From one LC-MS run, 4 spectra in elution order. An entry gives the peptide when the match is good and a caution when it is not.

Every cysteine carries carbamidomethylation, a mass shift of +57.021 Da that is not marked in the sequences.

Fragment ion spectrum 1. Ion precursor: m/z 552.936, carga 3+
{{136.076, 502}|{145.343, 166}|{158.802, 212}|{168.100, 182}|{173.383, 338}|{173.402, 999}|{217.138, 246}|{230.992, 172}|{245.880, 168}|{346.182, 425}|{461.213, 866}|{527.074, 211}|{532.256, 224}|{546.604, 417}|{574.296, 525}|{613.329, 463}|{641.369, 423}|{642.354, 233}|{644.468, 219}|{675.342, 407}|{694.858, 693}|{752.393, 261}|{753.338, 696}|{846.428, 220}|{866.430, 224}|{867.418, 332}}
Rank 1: MIAHNGEINTIDGNR with an M+2 precursor
Probability: 70%
Runners-up: MIAHNGEIN(+0.98)TIDGNR with an M+1 precursor (confidence 15%); none of these (confidence 15%)
The extra dalton could be deamidation or an isotope peak.
Fragment assignments for the first candidate: {"y3": 346.18, "y4": 461.21, "y5": 574.30, "y6": 675.34, "b7": 753.34, "b8": 866.43, "b10-H2O^2": 532.26, "a2": 217.14, "precursor-NH3^3": 546.60}

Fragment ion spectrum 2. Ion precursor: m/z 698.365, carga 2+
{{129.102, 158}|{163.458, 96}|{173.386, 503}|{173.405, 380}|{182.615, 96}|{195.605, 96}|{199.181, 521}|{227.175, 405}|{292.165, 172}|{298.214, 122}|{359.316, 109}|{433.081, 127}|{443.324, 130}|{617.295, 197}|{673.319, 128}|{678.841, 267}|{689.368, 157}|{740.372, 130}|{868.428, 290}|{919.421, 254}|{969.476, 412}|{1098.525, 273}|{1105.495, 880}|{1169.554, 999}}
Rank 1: LIAETGAGQHGVATA
Probability: 90%
Molecular formula: C59H98N18O21; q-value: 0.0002; Order taken from the database: G6-A7, G8-A15
Fragment assignments: {"y8": 740.37, "y10": 868.43, "y11": 969.48, "y12": 1098.53, "y13": 1169.55, "b2": 227.18, "b3": 298.21, "a2": 199.18, "precursor-H2O^2": 689.37}

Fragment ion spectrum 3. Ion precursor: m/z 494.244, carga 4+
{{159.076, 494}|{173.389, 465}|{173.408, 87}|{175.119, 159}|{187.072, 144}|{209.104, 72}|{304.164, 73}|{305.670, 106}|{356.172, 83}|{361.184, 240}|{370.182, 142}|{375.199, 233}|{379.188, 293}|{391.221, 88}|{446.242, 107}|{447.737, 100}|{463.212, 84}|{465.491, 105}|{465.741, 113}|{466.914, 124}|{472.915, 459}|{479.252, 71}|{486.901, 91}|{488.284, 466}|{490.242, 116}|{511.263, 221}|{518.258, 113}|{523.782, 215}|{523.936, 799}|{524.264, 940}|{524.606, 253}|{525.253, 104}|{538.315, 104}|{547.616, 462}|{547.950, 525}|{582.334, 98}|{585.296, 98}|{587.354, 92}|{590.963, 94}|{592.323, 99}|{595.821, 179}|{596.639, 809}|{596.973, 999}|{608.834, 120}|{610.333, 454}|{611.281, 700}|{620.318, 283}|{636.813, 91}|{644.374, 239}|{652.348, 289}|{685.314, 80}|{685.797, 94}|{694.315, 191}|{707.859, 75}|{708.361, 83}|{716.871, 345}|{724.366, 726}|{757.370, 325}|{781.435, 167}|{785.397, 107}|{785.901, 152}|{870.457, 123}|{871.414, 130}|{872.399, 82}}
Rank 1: N(+0.98)AFAHESGIHQHGVLAER
Probability: 95%
Molecular formula: C85H128N28O27; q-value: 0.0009; Order taken from the database: G8-I9, H10-Q11
Fragment assignments: {"y1": 175.12, "y2": 304.16, "y3": 375.20, "y4": 488.28, "y5": 587.35, "y6": 644.37, "y7": 781.44, "y7^2": 391.22, "y9^2": 523.78, "y11^2": 608.83, "y12^2": 652.35, "y13^2": 716.87, "y14^2": 785.40, "y14^3": 523.94, "y15^3": 547.62, "y16^3": 596.64, "y17^3": 620.32, "y17^4": 465.49, "b2": 187.07, "b13^2": 694.32, "b13^3": 463.21, "y8-H2O^2": 446.24, "y13-H2O^2": 707.86, "y13-NH3^2": 708.36, "b13-H2O^2": 685.31, "b13-NH3^2": 685.80, "a2": 159.08, "internal AH": 209.10, "internal FAH": 356.17, "y17^4 M+1": 465.74, "y15^3 M+1": 547.95, "y16^3 M+1": 596.97, "y14^2 M+1": 785.90}

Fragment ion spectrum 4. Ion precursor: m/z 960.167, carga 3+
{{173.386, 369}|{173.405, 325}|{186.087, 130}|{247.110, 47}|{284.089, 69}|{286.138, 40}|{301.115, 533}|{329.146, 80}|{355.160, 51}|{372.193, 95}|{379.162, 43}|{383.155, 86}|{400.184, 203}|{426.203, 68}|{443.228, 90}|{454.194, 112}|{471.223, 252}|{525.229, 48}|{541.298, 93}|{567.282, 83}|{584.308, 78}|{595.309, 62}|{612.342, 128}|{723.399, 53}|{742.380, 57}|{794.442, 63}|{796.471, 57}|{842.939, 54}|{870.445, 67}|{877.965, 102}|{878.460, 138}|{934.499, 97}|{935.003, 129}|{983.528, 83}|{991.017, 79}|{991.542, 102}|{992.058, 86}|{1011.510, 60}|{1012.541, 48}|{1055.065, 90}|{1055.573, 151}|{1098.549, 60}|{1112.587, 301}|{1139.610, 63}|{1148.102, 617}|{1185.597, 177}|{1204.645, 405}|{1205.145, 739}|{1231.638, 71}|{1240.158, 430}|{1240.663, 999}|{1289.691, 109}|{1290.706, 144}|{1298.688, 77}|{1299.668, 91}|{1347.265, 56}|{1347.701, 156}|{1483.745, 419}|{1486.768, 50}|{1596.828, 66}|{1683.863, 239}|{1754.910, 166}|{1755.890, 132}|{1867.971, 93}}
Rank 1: ANDVAIADQLLASIGQISDIFW(+31.99)ETKK
Probability: 85%
Runners-up: none of these (confidence 15%)
Molecular formula: C128H204N32O43; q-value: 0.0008; Order taken from the database: A1-N2, Q9-L10, G15-Q16, F21-K26
Fragment assignments: {"y6": 870.45, "y7": 983.53, "y8": 1098.55, "y9": 1185.60, "y10": 1298.69, "y12": 1483.75, "y12^2": 742.38, "y13": 1596.83, "y14": 1683.86, "y15": 1754.91, "y15^2": 877.97, "y16": 1867.97, "y16^2": 934.50, "y18^2": 1055.07, "y19^2": 1112.59, "y20^2": 1148.10, "y21^2": 1204.65, "y22^2": 1240.16, "y23^2": 1289.69, "b2": 186.09, "b3": 301.12, "b4": 400.18, "b5": 471.22, "b6": 584.31, "b10": 1011.51, "y22-NH3^2": 1231.64, "b3-NH3": 284.09, "b4-NH3": 383.16, "b5-NH3": 454.19, "b6-NH3": 567.28, "a5": 443.23, "internal NDV": 329.15, "y15^2 M+1": 878.46, "y16^2 M+1": 935.00, "y18^2 M+1": 1055.57, "y21^2 M+1": 1205.15, "y22^2 M+1": 1240.66}

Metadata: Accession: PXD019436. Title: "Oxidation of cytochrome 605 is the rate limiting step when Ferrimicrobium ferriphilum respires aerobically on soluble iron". Sample origin: Ferrimicrobium acidiphilum DSM 19497. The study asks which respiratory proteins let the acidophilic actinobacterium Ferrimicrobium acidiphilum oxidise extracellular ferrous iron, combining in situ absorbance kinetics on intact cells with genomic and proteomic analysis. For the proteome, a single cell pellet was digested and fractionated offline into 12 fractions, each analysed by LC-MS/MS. Sample details: run type: fraction series; strain: DSM 19497; material: cells; fraction: basic reverse phase fraction 07. Protease used: trypsin. Mass spectrometer Orbitrap Fusion, fragmentation HCD.